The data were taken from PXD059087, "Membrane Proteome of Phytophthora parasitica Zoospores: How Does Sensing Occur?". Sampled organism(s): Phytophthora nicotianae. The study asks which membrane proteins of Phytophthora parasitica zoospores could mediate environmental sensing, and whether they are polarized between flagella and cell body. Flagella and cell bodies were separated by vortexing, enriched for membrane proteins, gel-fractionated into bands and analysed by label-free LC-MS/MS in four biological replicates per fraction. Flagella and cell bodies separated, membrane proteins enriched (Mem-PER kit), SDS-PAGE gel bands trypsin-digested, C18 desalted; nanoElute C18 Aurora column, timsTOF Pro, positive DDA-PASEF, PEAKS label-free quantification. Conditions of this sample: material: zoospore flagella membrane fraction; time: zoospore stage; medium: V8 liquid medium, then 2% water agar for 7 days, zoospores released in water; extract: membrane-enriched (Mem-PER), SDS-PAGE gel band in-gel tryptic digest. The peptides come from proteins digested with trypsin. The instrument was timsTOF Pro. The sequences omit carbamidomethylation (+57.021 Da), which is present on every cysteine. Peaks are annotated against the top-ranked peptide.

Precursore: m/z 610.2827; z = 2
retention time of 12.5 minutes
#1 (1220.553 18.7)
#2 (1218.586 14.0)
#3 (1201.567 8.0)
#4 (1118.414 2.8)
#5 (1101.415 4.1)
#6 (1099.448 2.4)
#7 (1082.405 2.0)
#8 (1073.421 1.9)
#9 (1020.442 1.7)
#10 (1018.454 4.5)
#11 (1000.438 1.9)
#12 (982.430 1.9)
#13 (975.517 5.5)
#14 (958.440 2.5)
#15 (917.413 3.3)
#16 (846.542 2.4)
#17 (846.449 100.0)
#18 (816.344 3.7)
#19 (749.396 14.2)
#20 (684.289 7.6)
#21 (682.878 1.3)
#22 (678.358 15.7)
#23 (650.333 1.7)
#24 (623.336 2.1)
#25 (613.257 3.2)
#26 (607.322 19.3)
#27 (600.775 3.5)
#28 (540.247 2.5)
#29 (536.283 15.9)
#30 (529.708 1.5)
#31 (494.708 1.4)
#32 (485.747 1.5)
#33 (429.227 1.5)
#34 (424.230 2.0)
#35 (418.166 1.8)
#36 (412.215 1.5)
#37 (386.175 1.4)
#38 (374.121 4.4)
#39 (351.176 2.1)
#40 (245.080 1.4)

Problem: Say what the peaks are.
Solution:
536.283  y4
607.322  y5 +A
678.358  y6 +A
749.396  y7 +A
846.449  y8 +P
245.080  b2 +DE
374.121  b3 +E
613.257  b6 +PAA
684.289  b7 +A

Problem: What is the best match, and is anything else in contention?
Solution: DEEPAAAPYTR (prob. 0.99)

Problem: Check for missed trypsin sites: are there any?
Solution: Missed cleavages: none.

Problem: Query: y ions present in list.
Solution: y4, y5, y6, y7 and y8.